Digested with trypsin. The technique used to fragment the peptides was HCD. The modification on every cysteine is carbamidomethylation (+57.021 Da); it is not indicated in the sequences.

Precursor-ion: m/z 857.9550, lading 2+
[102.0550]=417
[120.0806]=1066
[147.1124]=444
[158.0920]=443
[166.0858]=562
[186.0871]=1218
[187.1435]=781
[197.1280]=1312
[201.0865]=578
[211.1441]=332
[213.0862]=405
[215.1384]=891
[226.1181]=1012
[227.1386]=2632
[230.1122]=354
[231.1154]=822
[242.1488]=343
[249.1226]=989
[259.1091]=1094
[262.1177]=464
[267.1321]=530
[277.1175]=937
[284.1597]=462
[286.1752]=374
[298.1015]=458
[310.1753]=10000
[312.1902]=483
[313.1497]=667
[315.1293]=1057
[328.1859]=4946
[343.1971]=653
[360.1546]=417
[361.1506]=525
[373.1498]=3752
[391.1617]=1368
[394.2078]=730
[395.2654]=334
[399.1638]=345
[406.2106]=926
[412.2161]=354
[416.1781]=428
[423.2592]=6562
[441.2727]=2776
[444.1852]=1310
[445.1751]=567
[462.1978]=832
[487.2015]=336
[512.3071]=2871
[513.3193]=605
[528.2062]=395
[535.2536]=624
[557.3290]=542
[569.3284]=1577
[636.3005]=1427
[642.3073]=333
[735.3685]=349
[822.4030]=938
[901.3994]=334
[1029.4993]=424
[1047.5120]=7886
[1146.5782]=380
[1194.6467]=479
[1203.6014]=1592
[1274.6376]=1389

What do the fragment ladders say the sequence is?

The precursor ion (m/z 857.9550, charge 2+) has a neutral mass of 1713.895 Da.

The y series goes from the C-terminus, and its starting value is water plus a proton (19.018):
y1 147.1124: +128.0946 = K
y3 406.2106: +259.0982 = a gap, perhaps C(+57.02) + V, or M + Q
y4 535.2536: +129.0430 = E
y5 636.3005: +101.0469 = T
y6 735.3685: +99.0680 = V
y7 822.4030: +87.0345 = S
y9 1047.5120: +225.1090 = a gap, perhaps P + Q
y10 1146.5782: +99.0662 = V
y11 1203.6014: +57.0232 = G
y12 1274.6376: +71.0362 = A
From the end of the y ladder to the whole peptide (MH+): 440.27 = a stretch of undetermined residues

The b series goes from the N-terminus, and its starting value is a proton (1.007):
b(n) 227.1386: +226.1313 = a stretch of undetermined residues
b(n) 328.1859: +101.0473 = T
b(n) 441.2727: +113.0868 = L/I
b(n) 512.3071: +71.0344 = A
b(n) 569.3284: +57.0213 = G

Together the steps give [gap 226.1313]TLAGV[gap 225.1090]SVTE[gap 259.0982]K, with each open stretch written as its mass. L is written for L/I.

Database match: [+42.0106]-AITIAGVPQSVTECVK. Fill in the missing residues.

226.1313 = [+42.0106]-AI (calculated 226.132)
225.1090 = PQ (calculated 225.111)
259.0982 = C[+57.0215]V (calculated 259.099)
Peptide mass: 1713.897 Da (calculated).

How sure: 0.99
Peak assignments:
147.1124	y1
406.2106	y3
535.2536	y4
636.3005	y5
735.3685	y6
822.4030	y7
1047.5120	y9
1146.5782	y10
1203.6014	y11
1274.6376	y12
227.1386	b2
328.1859	b3
441.2727	b4
512.3071	b5
569.3284	b6
1029.4993	y9-H2O
310.1753	b3-H2O
423.2592	b4-H2O
187.1435	internal-IT-CO
197.1280	internal-VP
215.1384	internal-IT
226.1181	internal-PQ
242.1488	internal-IAG
286.1752	internal-TIA
313.1497	internal-PQS
343.1971	internal-TIAG
412.2161	internal-VPQS
642.3073	internal-PQSVTE
102.0550	imm E